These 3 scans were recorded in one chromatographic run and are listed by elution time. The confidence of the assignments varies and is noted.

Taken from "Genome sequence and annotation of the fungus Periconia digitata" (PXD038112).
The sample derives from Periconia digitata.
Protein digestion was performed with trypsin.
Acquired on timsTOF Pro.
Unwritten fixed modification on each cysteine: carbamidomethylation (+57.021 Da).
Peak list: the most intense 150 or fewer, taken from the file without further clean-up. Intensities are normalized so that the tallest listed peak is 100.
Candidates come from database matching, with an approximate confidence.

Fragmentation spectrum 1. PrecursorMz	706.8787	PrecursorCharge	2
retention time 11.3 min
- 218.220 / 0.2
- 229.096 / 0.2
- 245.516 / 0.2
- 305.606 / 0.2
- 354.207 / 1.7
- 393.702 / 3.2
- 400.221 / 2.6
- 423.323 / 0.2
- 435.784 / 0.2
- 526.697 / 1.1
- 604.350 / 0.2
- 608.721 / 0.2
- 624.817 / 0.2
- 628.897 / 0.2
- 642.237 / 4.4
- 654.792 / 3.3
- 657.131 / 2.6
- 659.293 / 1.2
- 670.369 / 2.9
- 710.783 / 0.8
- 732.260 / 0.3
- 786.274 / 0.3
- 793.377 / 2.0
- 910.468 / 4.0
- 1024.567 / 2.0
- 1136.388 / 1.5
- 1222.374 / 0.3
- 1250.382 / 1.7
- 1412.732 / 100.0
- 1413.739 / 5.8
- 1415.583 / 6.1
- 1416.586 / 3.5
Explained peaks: none made
Candidates, best first: unknown

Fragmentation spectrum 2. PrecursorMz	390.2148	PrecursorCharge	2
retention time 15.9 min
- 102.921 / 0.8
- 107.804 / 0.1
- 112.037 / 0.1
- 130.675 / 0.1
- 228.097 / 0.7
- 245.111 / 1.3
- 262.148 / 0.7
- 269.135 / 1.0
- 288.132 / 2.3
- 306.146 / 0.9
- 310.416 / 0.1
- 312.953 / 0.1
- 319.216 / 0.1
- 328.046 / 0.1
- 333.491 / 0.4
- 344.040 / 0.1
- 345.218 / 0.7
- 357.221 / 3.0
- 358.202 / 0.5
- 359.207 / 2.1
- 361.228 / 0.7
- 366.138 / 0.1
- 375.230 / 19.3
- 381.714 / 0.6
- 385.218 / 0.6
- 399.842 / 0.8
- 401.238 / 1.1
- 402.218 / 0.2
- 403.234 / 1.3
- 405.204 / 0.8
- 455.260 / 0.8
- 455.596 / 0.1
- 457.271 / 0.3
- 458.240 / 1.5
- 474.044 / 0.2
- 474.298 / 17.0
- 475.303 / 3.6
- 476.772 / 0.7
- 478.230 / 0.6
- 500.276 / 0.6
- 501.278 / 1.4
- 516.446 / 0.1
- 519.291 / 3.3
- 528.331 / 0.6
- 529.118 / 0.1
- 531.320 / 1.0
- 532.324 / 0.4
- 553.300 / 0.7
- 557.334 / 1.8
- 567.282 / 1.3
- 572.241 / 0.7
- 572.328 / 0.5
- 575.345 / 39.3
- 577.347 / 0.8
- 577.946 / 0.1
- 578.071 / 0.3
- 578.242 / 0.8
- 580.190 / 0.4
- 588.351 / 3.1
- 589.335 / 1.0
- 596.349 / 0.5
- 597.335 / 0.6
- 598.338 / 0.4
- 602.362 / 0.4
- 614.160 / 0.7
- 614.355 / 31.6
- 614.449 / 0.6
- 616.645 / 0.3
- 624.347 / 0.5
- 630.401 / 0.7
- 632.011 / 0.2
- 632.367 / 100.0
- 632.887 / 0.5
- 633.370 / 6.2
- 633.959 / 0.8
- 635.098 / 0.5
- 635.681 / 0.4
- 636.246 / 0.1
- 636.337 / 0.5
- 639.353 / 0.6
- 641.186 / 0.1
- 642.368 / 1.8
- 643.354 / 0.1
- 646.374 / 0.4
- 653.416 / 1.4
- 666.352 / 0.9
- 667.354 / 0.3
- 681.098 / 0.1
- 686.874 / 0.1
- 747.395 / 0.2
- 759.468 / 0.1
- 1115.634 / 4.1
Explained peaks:
y2 +SR	262.15
y3 +L	375.23
y4 +V	474.30
y5 +T	575.35
y6 +G	632.37
b3 +FGT	306.15
y3-H2O	357.22
y3-NH3	358.20
y4-NH3	457.27
y5-H2O	557.33
y6-H2O	614.36
b3-H2O	288.13
precursor-NH3++	381.71
int TVLS	401.24
y4 isotope	475.30
y6 isotope	633.37
Candidates, best first:
* FGTVLSR (prob. 0.85)

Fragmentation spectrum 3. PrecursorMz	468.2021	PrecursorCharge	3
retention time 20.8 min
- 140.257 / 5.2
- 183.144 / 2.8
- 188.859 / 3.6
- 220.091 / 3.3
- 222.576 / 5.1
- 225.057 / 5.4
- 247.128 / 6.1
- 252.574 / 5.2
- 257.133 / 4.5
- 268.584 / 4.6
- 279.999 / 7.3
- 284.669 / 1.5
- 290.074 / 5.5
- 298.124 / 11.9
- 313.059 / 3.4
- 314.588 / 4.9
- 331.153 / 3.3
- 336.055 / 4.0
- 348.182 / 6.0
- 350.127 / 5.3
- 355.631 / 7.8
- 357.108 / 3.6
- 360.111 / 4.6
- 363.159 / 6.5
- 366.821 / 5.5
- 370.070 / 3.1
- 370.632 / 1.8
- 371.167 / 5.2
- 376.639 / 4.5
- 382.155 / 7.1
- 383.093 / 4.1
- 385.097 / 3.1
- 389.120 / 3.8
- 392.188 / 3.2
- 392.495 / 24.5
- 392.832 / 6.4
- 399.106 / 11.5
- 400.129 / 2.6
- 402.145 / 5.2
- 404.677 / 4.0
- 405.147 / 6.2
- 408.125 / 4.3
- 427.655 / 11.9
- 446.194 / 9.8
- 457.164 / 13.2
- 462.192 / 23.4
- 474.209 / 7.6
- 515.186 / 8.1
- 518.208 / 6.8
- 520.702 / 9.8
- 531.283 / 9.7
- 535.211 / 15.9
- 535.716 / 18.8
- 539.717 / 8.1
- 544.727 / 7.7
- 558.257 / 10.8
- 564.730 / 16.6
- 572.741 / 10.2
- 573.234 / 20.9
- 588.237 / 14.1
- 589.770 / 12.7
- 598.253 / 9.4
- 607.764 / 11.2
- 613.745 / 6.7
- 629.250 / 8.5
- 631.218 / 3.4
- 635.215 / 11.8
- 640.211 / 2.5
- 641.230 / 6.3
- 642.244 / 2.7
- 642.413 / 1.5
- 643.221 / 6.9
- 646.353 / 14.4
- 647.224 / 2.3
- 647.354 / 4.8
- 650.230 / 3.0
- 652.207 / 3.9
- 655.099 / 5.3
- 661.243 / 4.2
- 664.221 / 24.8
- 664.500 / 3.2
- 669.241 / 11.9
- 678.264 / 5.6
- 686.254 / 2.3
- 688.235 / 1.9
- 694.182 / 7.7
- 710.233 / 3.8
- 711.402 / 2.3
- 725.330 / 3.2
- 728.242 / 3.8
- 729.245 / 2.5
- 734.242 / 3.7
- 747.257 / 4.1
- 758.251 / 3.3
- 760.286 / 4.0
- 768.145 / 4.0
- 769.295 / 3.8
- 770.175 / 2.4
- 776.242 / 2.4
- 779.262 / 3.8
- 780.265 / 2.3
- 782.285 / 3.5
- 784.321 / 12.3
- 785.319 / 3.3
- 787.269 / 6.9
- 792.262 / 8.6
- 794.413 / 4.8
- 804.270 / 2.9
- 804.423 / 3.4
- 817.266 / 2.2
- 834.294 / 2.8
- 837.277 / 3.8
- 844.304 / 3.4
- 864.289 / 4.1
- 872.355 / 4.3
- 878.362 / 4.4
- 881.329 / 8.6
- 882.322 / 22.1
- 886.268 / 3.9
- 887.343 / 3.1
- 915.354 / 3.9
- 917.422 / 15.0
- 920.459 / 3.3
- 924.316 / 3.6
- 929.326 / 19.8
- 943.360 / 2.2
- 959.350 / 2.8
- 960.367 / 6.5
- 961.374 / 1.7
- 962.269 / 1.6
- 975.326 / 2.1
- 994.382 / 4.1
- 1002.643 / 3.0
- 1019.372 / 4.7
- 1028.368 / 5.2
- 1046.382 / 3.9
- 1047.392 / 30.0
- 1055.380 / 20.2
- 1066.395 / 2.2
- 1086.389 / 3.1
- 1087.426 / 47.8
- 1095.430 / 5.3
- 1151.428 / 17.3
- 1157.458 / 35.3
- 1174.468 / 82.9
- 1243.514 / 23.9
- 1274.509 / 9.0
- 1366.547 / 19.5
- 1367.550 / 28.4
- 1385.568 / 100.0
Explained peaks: none made
Candidates, best first: no confident match